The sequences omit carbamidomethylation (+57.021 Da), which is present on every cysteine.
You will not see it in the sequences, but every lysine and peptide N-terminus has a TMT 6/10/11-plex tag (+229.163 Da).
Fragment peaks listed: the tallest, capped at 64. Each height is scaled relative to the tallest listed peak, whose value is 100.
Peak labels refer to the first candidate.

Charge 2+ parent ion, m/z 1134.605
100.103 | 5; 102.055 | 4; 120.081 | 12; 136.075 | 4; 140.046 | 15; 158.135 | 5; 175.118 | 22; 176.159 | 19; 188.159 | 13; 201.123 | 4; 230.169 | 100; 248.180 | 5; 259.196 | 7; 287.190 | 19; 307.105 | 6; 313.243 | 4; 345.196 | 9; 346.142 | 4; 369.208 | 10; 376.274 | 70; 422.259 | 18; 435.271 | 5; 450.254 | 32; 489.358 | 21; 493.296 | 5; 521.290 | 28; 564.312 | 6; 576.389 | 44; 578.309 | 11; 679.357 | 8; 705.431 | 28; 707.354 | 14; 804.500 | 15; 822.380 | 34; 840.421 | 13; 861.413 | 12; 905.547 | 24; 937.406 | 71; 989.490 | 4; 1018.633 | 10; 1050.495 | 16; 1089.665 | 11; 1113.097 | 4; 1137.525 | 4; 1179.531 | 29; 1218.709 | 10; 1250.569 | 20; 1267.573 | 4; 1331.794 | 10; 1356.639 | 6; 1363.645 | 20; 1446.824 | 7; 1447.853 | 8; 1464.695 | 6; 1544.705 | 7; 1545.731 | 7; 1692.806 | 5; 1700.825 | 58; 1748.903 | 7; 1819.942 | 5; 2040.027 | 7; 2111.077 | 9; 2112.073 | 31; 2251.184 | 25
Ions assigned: 376.274 [y1+], 489.358 [y2+], 576.389 [y3+], 705.431 [y4+], 804.500 [y5+], 905.547 [y6+], 1018.633 [y7+], 1089.665 [y8+], 1218.709 [y9+], 1331.794 [y10+], 1446.824 [y11+], 287.190 [b1+], 450.254 [b2+], 521.290 [b3+], 578.309 [b4+], 707.354 [b5+], 822.380 [b6+], 937.406 [b7+], 1050.495 [b8+], 1179.531 [b9+], 1250.569 [b10+], 1363.645 [b11+], 1464.695 [b12+], 1692.806 [b14+], 259.196 [a1+], 422.259 [a2+], 493.296 [a3+], 679.357 [a5+], 201.123 [int. TV], 102.055 [imm E], 136.075 [imm Y], 230.169 [tag ion]
Plausible peptides:
* GYAGEDDIEALTVESLK (99%)
Intensity explained: 67%
Backbone bonds with an ion: 16 of 16
Taxon: Nematostella vectensis
Neutral mass: 2267.195 Da
Stretches of unproven order: none

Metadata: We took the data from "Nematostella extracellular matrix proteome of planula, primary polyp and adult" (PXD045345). The biological material was derived from Nematostella vectensis. Recorded for this sample: material: decellularized mesoglea (extracellular matrix). Cleaved with trypsin. Acquisition instrument: Q Exactive.